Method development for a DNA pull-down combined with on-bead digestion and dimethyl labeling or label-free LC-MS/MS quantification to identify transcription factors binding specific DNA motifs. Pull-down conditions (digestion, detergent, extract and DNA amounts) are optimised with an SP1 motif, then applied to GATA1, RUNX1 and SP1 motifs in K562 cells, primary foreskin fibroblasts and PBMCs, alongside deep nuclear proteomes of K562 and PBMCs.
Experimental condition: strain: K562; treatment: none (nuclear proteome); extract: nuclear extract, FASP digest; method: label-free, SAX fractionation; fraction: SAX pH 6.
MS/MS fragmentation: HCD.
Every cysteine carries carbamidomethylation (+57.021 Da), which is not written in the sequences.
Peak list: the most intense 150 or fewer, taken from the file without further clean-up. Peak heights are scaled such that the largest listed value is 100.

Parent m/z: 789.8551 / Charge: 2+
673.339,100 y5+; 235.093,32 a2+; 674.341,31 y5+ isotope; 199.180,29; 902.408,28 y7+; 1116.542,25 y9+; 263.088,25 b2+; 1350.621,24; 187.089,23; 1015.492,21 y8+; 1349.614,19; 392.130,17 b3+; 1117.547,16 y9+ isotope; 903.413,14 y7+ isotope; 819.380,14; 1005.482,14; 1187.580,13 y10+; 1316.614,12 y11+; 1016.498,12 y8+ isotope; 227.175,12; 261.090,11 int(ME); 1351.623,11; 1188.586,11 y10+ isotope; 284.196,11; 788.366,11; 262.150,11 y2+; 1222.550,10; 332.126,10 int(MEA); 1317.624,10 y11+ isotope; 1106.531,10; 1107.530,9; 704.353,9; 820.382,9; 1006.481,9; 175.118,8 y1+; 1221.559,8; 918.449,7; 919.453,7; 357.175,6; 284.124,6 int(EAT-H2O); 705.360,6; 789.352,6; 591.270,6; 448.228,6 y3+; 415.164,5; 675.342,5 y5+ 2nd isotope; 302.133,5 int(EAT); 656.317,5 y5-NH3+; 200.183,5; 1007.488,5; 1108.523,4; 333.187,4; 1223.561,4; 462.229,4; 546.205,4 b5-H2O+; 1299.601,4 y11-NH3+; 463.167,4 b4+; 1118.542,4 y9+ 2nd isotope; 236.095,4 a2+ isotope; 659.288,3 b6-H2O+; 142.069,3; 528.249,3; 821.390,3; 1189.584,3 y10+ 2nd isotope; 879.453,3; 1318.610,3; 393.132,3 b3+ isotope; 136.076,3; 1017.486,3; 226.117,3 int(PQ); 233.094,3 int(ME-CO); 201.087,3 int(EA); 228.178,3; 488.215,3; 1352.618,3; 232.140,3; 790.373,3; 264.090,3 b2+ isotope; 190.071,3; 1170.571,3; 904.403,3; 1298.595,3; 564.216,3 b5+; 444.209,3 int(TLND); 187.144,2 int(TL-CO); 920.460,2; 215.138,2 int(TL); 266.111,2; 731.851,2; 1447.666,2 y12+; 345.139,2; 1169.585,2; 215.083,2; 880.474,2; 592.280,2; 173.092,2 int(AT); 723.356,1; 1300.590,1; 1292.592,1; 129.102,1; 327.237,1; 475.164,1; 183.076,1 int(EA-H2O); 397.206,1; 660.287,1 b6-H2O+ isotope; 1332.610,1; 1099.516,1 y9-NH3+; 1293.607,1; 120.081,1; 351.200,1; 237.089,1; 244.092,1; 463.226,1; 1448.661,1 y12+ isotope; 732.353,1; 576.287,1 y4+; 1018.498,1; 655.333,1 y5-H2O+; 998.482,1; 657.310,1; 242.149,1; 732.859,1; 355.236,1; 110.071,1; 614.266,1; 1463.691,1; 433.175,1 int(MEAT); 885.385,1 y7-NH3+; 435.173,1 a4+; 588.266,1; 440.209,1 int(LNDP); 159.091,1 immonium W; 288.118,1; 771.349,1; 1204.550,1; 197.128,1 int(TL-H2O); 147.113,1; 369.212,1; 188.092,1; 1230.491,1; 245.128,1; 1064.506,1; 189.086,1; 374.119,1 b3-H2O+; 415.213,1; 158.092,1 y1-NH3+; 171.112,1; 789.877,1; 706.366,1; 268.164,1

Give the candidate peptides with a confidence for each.
MMEATLNDPQWSR (0.99)

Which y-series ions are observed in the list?
y1, y2, y3, y4, y5, y7, y8, y9, y10, y11 and y12.

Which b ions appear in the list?
b2, b3, b4 and b5.

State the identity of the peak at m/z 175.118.
m/z 175.118: y1+, the last residue (R), charge 1+.

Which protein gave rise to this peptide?
Transformation/transcription domain-associated protein (TRRAP, Q9Y4A5), residues 1574 to 1586.